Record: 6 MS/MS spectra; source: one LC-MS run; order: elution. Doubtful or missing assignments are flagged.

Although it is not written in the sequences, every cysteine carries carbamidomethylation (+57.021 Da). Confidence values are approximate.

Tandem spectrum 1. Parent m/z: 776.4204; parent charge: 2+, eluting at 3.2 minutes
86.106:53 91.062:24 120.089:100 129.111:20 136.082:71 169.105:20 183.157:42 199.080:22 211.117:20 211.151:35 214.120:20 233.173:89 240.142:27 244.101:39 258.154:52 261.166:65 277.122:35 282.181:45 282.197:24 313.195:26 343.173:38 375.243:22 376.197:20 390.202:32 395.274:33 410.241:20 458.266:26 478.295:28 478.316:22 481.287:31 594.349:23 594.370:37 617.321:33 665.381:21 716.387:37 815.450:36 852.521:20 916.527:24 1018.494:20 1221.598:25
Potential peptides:
1. LFEVFPLALM(ox)VEK, 90%
Observed mass: 1550.826 Da
Fragment ions: 410.241 -> y7++, 916.527 -> y8, 261.166 -> b2, 390.202 -> b3, 258.154 -> y2-H2O, 458.266 -> y4-CH4SO, 617.321 -> y5-H2O, 852.521 -> y8-CH4SO, 233.173 -> a2, 282.181 -> int(PLA)

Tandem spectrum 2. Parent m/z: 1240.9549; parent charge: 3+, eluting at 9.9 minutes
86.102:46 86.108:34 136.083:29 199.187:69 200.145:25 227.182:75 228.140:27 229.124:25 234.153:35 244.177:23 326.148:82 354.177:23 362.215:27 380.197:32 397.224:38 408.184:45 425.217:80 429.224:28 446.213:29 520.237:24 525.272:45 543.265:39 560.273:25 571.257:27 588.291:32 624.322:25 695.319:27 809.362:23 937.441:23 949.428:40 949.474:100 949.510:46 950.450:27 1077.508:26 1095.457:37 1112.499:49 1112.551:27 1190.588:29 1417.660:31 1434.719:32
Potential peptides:
1. LILPSMIEHDQGTIINLGSIAGTYAYPGGNVYGASK, 60%
2. other, 40%
Observed mass: 3719.843 Da
Fragment ions: 234.153 -> y2, 362.215 -> y4, 525.272 -> y5, 624.322 -> y6, 949.474 -> y10, 1112.551 -> y11, 227.182 -> b2, 1417.660 -> b13-H2O, 199.187 -> a2, 326.148 -> int(PGGN), 380.197 -> int(IEH), 425.217 -> int(PGGNV), 429.224 -> int(LPSM), 588.291 -> int(PGGNVY), 695.319 -> int(PSMIEH)

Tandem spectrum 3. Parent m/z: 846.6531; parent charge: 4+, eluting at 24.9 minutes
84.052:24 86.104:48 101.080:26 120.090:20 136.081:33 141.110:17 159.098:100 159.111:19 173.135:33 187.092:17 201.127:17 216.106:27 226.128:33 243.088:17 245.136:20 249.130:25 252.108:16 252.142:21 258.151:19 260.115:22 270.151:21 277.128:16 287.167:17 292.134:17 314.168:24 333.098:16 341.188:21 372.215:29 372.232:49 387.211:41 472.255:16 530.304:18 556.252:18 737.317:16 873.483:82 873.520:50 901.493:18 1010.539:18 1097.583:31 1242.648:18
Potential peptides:
1. MQVSQYLYENAQSIWGDCISHPFVQGIGR, 55%
2. MQVSQYLYQNAQSIWGDCISHPFVQGIGR with an M+1 precursor, 5%
3. other, 40%
Observed mass: 3382.583 Da
Fragment ions, assuming the first: 530.304 -> y5, 873.483 -> y8, 1010.539 -> y9, 1097.583 -> y10, 260.115 -> b2, 737.317 -> b6, 243.088 -> b2-NH3, 556.252 -> b5-H2O, 472.255 -> int(PFVQ)

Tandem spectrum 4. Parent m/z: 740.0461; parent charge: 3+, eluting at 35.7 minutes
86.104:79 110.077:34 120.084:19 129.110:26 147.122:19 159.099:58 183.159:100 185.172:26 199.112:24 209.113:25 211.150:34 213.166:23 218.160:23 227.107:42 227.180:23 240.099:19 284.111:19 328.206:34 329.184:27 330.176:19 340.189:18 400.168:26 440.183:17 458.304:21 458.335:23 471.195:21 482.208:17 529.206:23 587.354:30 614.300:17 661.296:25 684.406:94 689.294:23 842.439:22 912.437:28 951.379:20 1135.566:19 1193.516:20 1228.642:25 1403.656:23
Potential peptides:
1. IAPLFGFEAHFDEIWVQAK, 60%
2. other, 40%
Observed mass: 2217.116 Da
Fragment ions: 1135.566 -> y9, 912.437 -> y15++, 329.184 -> y3-NH3

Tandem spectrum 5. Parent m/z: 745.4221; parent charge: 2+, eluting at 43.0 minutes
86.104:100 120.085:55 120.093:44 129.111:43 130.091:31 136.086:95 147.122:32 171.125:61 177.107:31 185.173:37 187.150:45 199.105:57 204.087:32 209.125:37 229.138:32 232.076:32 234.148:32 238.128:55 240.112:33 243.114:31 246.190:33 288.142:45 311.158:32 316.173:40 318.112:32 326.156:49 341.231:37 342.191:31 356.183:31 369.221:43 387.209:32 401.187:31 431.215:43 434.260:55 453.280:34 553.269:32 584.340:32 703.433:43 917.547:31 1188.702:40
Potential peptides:
1. GFPTGLLTGLVGMVK, 90%
Observed mass: 1488.830 Da
Fragment ions: 246.190 -> y2, 434.260 -> y4, 703.433 -> y7, 917.547 -> y9, 1188.702 -> y12, 130.091 -> y1-NH3, 177.107 -> a2, 120.085 -> immonium F

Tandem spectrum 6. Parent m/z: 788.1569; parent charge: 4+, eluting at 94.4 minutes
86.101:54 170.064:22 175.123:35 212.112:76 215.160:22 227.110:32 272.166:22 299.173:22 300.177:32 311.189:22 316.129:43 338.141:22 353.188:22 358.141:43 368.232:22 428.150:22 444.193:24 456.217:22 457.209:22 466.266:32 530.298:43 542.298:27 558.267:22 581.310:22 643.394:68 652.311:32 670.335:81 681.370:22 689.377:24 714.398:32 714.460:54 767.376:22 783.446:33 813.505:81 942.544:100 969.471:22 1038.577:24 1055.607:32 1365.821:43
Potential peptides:
1. EQLLDAIWEEPEMVTPNVIEVAINQIR, 90%
Observed mass: 3148.598 Da
Fragment ions: 175.123 -> y1, 530.298 -> y4, 643.394 -> y5, 714.398 -> y6, 813.505 -> y7, 942.544 -> y8, 1055.607 -> y9, 1365.821 -> y12, 670.335 -> b6, 783.446 -> b7, 969.471 -> b8, 1038.577 -> y9-NH3, 353.188 -> b3-H2O, 466.266 -> b4-H2O, 581.310 -> b5-H2O, 652.311 -> b6-H2O, 299.173 -> int(AIN), 300.177 -> int(IW), 316.129 -> int(WE), 358.141 -> int(PEM), 457.209 -> int(PEMV), 558.267 -> int(IWEE)

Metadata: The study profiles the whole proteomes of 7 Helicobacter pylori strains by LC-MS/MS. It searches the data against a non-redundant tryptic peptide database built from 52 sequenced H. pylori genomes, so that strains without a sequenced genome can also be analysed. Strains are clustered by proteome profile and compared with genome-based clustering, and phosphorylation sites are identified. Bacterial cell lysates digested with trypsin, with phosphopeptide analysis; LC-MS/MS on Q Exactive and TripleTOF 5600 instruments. Conditions of this sample: organism: Helicobacter pylori. Digestion of the proteins employed trypsin.